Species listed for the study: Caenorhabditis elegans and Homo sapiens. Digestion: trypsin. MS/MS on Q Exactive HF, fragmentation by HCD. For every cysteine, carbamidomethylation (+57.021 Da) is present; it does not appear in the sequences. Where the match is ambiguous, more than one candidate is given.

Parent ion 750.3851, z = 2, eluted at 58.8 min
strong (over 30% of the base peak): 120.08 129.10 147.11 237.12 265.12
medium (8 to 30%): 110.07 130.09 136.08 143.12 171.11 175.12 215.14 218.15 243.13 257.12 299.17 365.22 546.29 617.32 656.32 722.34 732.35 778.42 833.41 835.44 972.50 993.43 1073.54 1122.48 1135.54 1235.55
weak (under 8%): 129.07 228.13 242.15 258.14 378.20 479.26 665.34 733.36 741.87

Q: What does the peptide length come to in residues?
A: Its length is 13 residues.

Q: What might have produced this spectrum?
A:
1. GLQQTHINENFAK: 0.99

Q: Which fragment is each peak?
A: 147.11 (y1), 218.15 (y2), 365.22 (y3), 479.26 (y4), 722.34 (y6), 835.44 (y7), 972.50 (y8), 1073.54 (y9), 171.11 (b2), 299.17 (b3), 665.34 (b6), 778.42 (b7), 1135.54 (b10), 129.10 (y1-H2O), 130.09 (y1-NH3), 656.32 (y11-H2O++), 143.12 (a2), 741.87 (precursor-NH3++), 228.13 (int. IN), 242.15 (int. LQ), 257.12 (int. QQ), 110.07 (imm. H), 120.08 (imm. F)
Probably mixed in: TYLECTDAGNVEK/2 at m/z 750.34, with 265.12 (b2), 378.20 (b3), 546.29 (y5), 617.32 (y6), 993.43 (y9), 1235.55 (y11)